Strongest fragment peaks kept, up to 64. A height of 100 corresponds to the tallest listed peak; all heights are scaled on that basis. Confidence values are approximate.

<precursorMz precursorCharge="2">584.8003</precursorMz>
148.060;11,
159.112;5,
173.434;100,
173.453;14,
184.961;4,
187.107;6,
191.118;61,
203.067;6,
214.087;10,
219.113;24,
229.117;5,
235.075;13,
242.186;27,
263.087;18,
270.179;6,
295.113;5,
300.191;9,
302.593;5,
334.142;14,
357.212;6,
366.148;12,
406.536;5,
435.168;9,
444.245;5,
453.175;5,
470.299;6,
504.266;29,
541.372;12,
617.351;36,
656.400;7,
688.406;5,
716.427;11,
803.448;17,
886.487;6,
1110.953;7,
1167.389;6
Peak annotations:
y(1) +E: 148.06
y(2) +D: 263.09
y(4) +KL: 504.27
y(5) +L: 617.35
y(7) +SV: 803.45
b(2) +AF: 219.11
b(3) +M[Oxidation]: 366.15
b(4) +S: 453.18
y(8)-64: 886.49
b(4)-18: 435.17
a(2): 191.12
int SV-28: 159.11
int SV: 187.11
int LD: 229.12
int M[Oxidation]S: 235.08
int LK: 242.19
int FM[Oxidation]: 295.11
int SVL: 300.19
int M[Oxidation]SV: 334.14
int KLD: 357.21
int LKLD: 470.30
Match: AFM[Oxidation]SVLKLDE
Confidence: 99%
Modifications: oxidation on M3
Molecular formula: C52H85N11O17S
Theoretical neutral mass: 1167.5846 Da
Precursor error: +1.3 ppm
Bond coverage: 7 of 9
Order not shown by the fragments: A1-F2, K7-L8

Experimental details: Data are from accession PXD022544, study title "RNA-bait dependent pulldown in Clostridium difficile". The material is from Clostridioides difficile 630. Sample details: strain: 630; material: cell lysate; extract: RNA-bait pull-down eluate (streptavidin beads). The protein sample was treated with trypsin for digestion. The instrument in this experiment was Orbitrap Fusion; ions were fragmented by HCD.